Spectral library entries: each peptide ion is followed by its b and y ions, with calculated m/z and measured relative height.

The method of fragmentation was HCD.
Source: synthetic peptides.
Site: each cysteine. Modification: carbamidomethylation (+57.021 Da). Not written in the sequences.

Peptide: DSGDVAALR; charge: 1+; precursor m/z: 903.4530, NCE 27
788.426  91 (y8)
729.341  5 (b8)
701.394  2 (y7)
644.373  1 (y6)
616.257  13 (b7)
545.220  9 (b6)
529.346  100 (y5)
474.183  5 (b5)
430.277  5 (y4)
375.115  6 (b4)
359.240  3 (y3)
288.203  2 (y2)
260.088  1 (b3)
175.119  27 (y1)

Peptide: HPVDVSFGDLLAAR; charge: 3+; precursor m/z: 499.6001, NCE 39
1067.516  3 (b10)
954.432  17 (b9)
949.510  1 (y9)
862.478  10 (y8)
839.405  2 (b8)
782.383  2 (b7)
715.410  51 (y7)
658.388  22 (y6)
635.315  32 (b6)
548.283  23 (b5)
543.361  47 (y5)
449.214  25 (b4)
430.277  100 (y4)
334.187  7 (b3)
317.193  88 (y3)
272.184  1 (y5++)
246.156  17 (y2)
235.119  42 (b2)
215.642  2 (y4++)
175.119  51 (y1)

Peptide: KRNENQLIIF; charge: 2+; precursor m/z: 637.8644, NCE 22
1109.643  2 (b9)
996.559  24 (b8)
883.474  8 (b7)
770.390  3 (b6)
555.325  90 (b9++)
498.783  100 (b8++)
442.241  21 (b7++)
392.254  1 (y3)
279.170  17 (y2)
166.086  2 (y1)

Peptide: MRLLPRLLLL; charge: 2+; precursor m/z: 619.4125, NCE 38
950.676  100 (y8)
837.592  69 (y7)
724.508  92 (y6)
553.865  30 (b9++)
514.317  45 (b4)
497.323  28 (b8++)
440.781  10 (b7++)
401.233  9 (b3)
384.239  33 (b6++)
288.149  29 (b2)
245.186  30 (y2)
132.102  29 (y1)